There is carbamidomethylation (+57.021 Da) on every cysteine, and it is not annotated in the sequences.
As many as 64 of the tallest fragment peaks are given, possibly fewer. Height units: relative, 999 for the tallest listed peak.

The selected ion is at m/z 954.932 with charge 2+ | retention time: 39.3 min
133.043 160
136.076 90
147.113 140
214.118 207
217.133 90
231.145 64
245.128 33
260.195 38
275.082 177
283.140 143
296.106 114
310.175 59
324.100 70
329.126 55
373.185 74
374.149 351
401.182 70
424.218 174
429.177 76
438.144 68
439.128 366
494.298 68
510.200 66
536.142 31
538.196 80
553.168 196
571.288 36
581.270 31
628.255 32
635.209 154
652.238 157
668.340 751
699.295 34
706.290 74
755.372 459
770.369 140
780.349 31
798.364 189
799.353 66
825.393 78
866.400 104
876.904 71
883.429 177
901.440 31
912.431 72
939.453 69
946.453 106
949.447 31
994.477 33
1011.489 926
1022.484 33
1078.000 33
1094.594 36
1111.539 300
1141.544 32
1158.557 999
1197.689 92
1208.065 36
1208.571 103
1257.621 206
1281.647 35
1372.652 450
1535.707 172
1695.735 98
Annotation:
1158.56	y11
1011.49	y10
668.34	y6
755.37	y7
1372.65	y13
439.13	internal CYD
374.15	b3
214.12	b2
1257.62	y12
553.17	internal NCYD
275.08	internal NC
883.43	y8
424.22	y4
1535.71	y14
133.04	immonium C(cam)
652.24	b5
635.21	b5-17
147.11	y1
296.11	internal CY-28
866.40	y8-17
1695.74	y15
136.08	immonium Y
217.13	internal PF-28
538.20	internal CYDV
324.10	internal CY
438.14	internal NCY
310.18	y2
571.29	y5
245.13	internal PF
Sequences that fit:
* VNCYDVFGAQSPFGGYK: 99%
Residues whose order the peaks leave open: V1-N2, G8-A9

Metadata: The sample comes from Homo sapiens. Sample conditions: run type: fraction series; strain: MHCC97H; material: cells; health: hepatocellular carcinoma; method: Q Exactive, data-dependent LC-MS/MS; fraction: fraction 11. Precursors were fragmented using HCD.